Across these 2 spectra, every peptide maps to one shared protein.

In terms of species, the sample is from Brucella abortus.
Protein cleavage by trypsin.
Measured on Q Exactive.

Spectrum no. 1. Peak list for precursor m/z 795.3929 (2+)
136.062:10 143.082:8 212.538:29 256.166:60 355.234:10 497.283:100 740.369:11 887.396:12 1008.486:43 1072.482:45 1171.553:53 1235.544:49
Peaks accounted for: 143.082 b2+, 256.166 b3+, 355.234 b4+, 497.283 y5+, 740.369 y7+, 887.396 y8+, 1008.486 y10-CH4SO+, 1072.482 y10+, 1171.553 y11-CH4SO+, 1235.544 y11+
Likeliest peptide: AALVYGQM[Oxidation]NEPPGAR
P(correct): 99%
Also possible: nothing close

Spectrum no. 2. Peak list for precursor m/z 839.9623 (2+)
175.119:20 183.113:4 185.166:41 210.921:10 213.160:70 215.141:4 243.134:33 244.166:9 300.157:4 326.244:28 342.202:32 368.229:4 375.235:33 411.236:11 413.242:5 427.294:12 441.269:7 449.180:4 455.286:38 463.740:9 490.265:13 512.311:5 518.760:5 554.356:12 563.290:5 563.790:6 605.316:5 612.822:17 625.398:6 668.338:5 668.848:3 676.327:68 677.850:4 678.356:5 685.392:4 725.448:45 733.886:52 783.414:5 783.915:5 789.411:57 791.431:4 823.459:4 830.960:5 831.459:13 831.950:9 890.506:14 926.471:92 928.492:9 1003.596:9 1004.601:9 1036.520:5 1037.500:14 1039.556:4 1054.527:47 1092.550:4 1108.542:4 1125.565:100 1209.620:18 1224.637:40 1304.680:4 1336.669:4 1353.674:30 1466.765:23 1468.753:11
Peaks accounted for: 175.119 y1+, 185.166 a2+, 213.160 b2+, 215.141 LE-CO internal, 243.134 LE internal, 300.157 EVA internal, 326.244 b3+, 342.202 VLE internal, 375.235 y3+, 413.242 LEVA internal, 427.294 a4+, 441.269 VLEV internal, 455.286 b4+, 463.740 y8++, 490.265 y4+, 518.760 y9-H2O++, 554.356 b5+, 563.290 y10++, 563.790 y10++ 13C, 612.822 y11++, 625.398 b6+, 668.338 y12-H2O++, 676.327 y6+, 733.886 y13++, 783.414 y14++, 783.915 y14++ 13C, 789.411 y7+, 830.960 prec-H2O++, 831.459 prec-NH3++, 890.506 b8+, 926.471 y8+, 1003.596 b9+, 1004.601 b9+ 13C, 1036.520 y9-H2O+, 1037.500 y9-NH3+, 1054.527 y9+, 1108.542 y10-NH3+, 1125.565 y10+, 1224.637 y11+, 1304.680 b12+, 1353.674 y12+, 1466.765 y13+
Likeliest peptide: LVLEVAQHLGEDTVR
P(correct): 99%
Also possible: nothing close

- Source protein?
  ATP synthase subunit beta (atpD, Q57B88).

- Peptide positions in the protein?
  LVLEVAQHLGEDTVR (88-102), AALVYGQMNEPPGAR (259-273).

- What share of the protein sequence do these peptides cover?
  The sequence coverage is 30 of 521 residues, equal to 6%.